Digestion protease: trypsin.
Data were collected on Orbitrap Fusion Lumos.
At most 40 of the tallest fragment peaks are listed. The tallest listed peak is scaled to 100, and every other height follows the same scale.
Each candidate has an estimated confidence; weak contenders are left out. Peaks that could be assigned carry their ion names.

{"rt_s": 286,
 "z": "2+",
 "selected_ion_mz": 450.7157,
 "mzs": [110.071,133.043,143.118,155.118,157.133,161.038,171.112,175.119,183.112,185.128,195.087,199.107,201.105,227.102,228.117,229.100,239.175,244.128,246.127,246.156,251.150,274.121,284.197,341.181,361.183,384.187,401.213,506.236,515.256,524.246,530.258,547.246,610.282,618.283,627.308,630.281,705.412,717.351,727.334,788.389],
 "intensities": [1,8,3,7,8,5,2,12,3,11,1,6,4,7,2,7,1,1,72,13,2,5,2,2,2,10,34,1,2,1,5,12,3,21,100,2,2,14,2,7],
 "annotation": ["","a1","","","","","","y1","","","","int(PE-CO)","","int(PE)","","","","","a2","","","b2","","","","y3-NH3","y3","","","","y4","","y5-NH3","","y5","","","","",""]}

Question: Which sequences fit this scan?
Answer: C(cam)LPEPER
Conf.: highly likely
Alternatives: -

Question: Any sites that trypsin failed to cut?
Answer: No missed sites.

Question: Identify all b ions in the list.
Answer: b2.